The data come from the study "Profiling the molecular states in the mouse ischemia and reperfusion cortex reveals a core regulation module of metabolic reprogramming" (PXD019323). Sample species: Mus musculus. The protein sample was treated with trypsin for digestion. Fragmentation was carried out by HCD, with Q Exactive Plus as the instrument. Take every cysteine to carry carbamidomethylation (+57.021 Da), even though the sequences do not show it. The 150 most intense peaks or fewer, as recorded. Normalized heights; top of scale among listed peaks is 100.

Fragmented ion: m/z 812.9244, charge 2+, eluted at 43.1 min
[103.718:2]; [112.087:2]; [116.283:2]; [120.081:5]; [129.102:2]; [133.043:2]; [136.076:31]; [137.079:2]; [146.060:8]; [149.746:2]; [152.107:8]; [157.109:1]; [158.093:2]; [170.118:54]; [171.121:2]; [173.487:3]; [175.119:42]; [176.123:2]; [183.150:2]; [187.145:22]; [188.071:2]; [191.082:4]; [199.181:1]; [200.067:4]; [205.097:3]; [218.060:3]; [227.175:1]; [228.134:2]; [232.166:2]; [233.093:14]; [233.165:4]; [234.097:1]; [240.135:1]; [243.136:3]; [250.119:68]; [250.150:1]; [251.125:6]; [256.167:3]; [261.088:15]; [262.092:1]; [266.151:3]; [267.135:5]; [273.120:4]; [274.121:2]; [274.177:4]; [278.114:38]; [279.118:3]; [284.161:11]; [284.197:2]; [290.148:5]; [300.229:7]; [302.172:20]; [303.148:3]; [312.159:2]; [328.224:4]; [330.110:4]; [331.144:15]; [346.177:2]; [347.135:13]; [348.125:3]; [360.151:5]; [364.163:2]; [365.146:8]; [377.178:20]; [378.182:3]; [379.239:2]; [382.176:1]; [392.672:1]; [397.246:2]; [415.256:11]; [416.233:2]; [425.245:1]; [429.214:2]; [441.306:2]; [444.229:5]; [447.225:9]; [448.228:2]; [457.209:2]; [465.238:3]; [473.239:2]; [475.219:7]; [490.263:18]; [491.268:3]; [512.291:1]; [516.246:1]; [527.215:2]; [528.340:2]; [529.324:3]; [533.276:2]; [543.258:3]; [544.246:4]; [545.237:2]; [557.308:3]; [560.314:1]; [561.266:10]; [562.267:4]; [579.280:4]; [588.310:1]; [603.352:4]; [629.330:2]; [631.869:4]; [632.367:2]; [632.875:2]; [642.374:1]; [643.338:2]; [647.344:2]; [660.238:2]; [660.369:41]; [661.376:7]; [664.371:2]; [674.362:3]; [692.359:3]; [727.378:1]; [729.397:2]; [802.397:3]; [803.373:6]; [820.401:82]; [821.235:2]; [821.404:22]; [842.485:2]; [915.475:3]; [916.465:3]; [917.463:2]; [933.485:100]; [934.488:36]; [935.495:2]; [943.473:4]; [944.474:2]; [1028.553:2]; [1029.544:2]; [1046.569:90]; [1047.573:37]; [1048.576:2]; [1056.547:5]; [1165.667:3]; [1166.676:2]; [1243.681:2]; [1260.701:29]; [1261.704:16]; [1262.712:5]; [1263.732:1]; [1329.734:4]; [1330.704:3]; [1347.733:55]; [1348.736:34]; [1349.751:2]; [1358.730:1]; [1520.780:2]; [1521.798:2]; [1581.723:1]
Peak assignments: 112.087 (imm(R-NH3)); 133.043 (imm(C(cam))); 136.076 (imm(Y)); 137.079 (imm(Y) isotope); 157.109 (y1-H2O); 158.093 (y1-NH3); 175.119 (y1); 176.123 (y1 isotope); 199.181 (int LL-CO); 218.060 (int CG); 227.175 (int LL); 250.119 (a2); 251.125 (a2 isotope); 261.088 (b2-NH3); 262.092 (b2-NH3 isotope); 273.120 (y2-NH3); 274.121 (int LC); 274.177 (int SK(hib)-CO); 278.114 (b2); 279.118 (b2 isotope); 284.161 (int SK(hib)-H2O); 284.197 (int GLL); 290.148 (y2); 300.229 (int K(hib)L-CO); 302.172 (int SK(hib)); 328.224 (int K(hib)L); 331.144 (int LCG); 347.135 (b3-H2O); 360.151 (y3-NH3); 365.146 (b3); 377.178 (y3); 378.182 (y3 isotope); 397.246 (int SK(hib)L-H2O); 415.256 (int SK(hib)L); 441.306 (int K(hib)LL); 444.229 (int LLCG); 447.225 (int YSK(hib)-H2O); 448.228 (int YSK(hib)-H2O isotope); 465.238 (int YSK(hib)); 473.239 (y4-NH3); 490.263 (y4); 491.268 (y4 isotope); 528.340 (int SK(hib)LL); 561.266 (b4-H2O); 562.267 (b4-H2O isotope); 579.280 (b4); 603.352 (y5); 643.338 (y6-NH3); 660.369 (y6); 661.376 (y6 isotope); 664.371 (a5); 692.359 (b5); 802.397 (y7-H2O); 803.373 (y7-NH3); 820.401 (y7); 821.404 (y7 isotope); 915.475 (y8-H2O); 916.465 (y8-NH3); 917.463 (y8-NH3 isotope); 933.485 (y8); 934.488 (y8 isotope); 935.495 (y8 2nd isotope); 1028.553 (y9-H2O); 1029.544 (y9-NH3); 1046.569 (y9); 1047.573 (y9 isotope); 1048.576 (y9 2nd isotope); 1243.681 (y10-NH3); 1260.701 (y10); 1261.704 (y10 isotope); 1262.712 (y10 2nd isotope); 1329.734 (y11-H2O); 1330.704 (y11-NH3); 1347.733 (y11); 1348.736 (y11 isotope); 1349.751 (y11 2nd isotope)
Best candidate: NYSK(hib)LLCGLLSDR
Reliability: 90%
Mass error: +3.2 ppm | Explained intensity: 79% | Bond coverage: 11 of 12 | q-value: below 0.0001 | From protein: Macrophage migration inhibitory factor (Mif, P34884) | Neutral mass: 1623.834 Da | Order not shown by the fragments: N1-Y2